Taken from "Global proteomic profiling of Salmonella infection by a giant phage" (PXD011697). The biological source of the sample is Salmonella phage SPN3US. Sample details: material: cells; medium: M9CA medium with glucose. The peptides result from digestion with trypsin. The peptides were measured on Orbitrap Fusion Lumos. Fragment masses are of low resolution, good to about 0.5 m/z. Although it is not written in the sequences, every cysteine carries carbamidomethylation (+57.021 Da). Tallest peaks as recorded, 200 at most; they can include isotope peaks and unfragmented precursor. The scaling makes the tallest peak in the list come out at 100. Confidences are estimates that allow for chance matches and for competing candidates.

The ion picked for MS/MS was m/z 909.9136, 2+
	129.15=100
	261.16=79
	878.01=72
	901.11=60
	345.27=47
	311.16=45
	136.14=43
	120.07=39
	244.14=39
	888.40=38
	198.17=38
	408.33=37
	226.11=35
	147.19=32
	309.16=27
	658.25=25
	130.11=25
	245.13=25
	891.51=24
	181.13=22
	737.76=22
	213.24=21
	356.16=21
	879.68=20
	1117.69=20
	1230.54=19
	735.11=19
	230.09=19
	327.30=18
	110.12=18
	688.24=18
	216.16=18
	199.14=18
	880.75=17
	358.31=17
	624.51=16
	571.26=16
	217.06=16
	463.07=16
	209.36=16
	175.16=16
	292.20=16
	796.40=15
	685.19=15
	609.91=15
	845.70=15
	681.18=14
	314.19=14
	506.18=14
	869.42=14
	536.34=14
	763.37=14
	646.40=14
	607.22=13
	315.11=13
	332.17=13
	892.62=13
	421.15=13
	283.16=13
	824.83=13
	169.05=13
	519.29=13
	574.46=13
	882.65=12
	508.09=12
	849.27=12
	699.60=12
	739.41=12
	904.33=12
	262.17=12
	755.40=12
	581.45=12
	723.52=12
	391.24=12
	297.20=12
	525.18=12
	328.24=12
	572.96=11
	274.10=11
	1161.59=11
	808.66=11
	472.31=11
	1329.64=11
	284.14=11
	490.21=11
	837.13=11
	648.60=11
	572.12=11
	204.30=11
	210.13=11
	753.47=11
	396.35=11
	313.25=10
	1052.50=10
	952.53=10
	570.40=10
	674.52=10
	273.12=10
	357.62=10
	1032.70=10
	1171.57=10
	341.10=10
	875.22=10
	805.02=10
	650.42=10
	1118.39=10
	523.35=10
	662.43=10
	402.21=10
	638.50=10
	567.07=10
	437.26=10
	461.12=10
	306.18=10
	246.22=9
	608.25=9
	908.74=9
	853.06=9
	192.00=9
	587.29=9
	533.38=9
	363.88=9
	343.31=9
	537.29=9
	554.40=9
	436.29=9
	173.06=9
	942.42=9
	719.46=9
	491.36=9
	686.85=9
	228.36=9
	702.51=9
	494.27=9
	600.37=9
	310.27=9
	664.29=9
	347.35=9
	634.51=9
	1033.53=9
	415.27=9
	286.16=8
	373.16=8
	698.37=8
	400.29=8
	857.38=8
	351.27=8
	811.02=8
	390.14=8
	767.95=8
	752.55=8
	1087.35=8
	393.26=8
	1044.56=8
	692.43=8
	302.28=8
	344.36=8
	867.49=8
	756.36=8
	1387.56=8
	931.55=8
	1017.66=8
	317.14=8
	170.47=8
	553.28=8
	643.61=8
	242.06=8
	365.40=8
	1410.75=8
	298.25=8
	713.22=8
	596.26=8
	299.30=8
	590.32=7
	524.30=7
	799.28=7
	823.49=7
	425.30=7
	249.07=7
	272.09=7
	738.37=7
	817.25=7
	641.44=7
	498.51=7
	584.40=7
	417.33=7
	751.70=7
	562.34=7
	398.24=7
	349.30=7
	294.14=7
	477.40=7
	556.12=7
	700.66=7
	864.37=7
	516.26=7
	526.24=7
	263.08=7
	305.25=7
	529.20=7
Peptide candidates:
* KSEPM(ox)LNDTESYFNK, 99%
Precursor mass error: -0.8 ppm | Cleavages seen: 8 of 14 | Order taken from the database: K1-S2, P4-L6, N7-D8, T9-E10, S11-Y12
Fragment ions:
129.15 → y1-H2O
261.16 → y2
901.11 → p-H2O++
345.27 → b3
136.14 → immonium Y
120.07 → immonium F
888.40 → y7
198.17 → b2-H2O
408.33 → y3
147.19 → y1
658.25 → y5
1117.69 → y9
1230.54 → y10 or b11-H2O
327.30 → b3-H2O
216.16 → b2
571.26 → y4 or b5-H2O
1161.59 → b10
674.52 → a6
702.51 → b6
931.55 → b8
317.14 → a3
553.28 → y4-H2O
425.30 → b4-NH3
641.44 → y5-NH3